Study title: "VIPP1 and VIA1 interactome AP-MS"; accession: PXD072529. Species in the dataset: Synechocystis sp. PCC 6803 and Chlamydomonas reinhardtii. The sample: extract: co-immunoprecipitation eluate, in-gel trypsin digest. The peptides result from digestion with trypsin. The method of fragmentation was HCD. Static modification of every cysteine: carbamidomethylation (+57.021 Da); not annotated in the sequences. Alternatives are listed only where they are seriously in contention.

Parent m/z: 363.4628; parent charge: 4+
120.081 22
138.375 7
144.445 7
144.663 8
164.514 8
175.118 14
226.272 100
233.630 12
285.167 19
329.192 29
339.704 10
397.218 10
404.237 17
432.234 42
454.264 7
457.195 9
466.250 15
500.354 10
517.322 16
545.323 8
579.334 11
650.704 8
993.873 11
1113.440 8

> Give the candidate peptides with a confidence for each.
RQFIIDVLHPGR
Estimated probability: 0.99
Lower-ranked matches: none close

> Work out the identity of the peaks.
120.081,F immonium
175.118,y1
233.630,y4++
285.167,b2
329.192,y3
339.704,y6++
397.218,y7++
404.237,a3
432.234,b3
466.250,y4
517.322,a4
545.323,b4
579.334,y5

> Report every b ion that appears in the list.
b2, b3 and b4.

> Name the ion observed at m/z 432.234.
The identity of the m/z 432.234 peak is b3: the first 3 residues (RQF), charge 1+.